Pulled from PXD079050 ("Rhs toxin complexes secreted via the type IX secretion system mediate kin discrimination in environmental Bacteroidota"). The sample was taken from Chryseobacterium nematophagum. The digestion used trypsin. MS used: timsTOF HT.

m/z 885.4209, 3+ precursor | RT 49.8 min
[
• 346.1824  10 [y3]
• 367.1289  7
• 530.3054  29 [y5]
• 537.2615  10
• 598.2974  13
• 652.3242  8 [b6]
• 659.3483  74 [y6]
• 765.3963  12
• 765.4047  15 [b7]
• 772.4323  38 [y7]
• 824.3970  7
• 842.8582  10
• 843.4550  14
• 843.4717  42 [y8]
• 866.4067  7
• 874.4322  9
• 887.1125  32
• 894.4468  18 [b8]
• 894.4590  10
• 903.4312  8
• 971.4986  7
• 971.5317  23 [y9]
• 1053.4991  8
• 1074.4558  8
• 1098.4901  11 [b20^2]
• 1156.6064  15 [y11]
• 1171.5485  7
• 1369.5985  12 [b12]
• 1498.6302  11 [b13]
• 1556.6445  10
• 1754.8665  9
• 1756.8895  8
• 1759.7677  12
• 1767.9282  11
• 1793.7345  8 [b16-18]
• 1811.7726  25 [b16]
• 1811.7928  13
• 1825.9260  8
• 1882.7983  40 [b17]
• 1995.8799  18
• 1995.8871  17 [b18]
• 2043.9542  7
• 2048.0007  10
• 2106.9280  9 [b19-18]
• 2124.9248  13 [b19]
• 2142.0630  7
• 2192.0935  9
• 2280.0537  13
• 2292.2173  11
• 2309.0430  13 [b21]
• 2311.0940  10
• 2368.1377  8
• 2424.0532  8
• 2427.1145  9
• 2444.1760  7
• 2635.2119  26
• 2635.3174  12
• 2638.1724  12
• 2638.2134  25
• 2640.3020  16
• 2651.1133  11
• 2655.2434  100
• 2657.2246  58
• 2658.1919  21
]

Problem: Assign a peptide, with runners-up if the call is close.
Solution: SRGFGFIEMNDDEGQQAIEALNGR
Match confidence: 99%
Could also be: none found

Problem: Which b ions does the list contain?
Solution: b6, b7, b8, b12, b13, b16, b17, b18, b19, b20 and b21.

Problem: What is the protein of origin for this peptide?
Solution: RNA-binding protein (D1631_10345, A0A3M7TI25), residues 41 to 64.